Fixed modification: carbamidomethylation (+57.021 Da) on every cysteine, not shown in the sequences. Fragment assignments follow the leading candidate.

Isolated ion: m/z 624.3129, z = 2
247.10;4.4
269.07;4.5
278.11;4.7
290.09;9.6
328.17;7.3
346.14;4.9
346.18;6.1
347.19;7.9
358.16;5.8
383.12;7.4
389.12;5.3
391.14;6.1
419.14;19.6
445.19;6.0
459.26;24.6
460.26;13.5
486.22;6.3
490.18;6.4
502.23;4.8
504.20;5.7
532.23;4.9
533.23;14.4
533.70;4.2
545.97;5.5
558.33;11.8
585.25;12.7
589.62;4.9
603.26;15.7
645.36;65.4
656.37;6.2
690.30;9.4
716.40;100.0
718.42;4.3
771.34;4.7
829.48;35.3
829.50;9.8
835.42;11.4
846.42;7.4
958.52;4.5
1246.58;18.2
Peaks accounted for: 290.09: b3+, 346.18: y3+, 358.16: internal-DEL, 391.14: a4+, 419.14: b4+, 445.19: internal-SDEL, 459.26: y4+, 532.23: b5+, 558.33: y5+, 585.25: b6-H2O+, 603.26: b6+, 645.36: y6+, 690.30: b7+, 716.40: y7+, 771.34: b8-H2O+, 829.48: y8+, 958.52: y9+
Matches:
- SSDELASVLNGR, 0.99
Modifications: none
Share of listed intensity explained: 67%
Backbone bonds with an ion: 7 of 11
Observed mass: 1246.611 Da
Stretches of unproven order: S1-D3, N10-R12

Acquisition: The proteins underwent trypsin digestion.